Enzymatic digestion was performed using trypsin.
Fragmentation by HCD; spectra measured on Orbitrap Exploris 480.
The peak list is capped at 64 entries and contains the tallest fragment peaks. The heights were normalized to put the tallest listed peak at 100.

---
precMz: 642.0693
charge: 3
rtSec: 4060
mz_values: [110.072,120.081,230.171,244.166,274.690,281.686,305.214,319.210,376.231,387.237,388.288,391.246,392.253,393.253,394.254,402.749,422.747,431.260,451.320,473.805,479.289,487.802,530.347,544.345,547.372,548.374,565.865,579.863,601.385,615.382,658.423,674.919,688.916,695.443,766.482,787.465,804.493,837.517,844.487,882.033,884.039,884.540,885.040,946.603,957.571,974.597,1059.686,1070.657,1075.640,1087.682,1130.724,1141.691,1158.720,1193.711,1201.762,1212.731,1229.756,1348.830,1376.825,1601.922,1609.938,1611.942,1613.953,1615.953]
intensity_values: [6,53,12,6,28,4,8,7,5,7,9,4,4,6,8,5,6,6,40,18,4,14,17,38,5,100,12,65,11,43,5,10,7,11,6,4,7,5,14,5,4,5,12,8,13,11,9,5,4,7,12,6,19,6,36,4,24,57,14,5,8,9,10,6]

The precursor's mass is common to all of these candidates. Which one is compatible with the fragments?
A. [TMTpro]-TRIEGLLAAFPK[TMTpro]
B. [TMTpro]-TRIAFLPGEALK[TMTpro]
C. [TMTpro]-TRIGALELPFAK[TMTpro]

Answer: A, [TMTpro]-TRIEGLLAAFPK[TMTpro].

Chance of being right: 0.99
Fragment annotation:
ion	m/z
imm. F	120.081
y(2)++	274.690
b(2)++	281.686
cleaved tag	305.214
b(4)++	402.749
b(5)-NH3++	422.747
b(5)++	431.260
y(1)	451.320
b(6)-NH3++	479.289
b(6)++	487.802
b(7)++	544.345
y(2)	548.374
b(8)++	579.863
b(9)++	615.382
b(3)-NH3	658.423
b(10)++	688.916
y(3)	695.443
y(4)	766.482
b(4)-NH3	787.465
b(4)	804.493
y(5)	837.517
b(5)-NH3	844.487
a(6)	946.603
b(6)-NH3	957.571
b(6)	974.597
a(7)	1059.686
b(7)-NH3	1070.657
b(7)	1087.682
a(8)	1130.724
b(8)-NH3	1141.691
b(8)	1158.720
a(9)	1201.762
b(9)-NH3	1212.731
b(9)	1229.756
a(10)	1348.830
b(10)	1376.825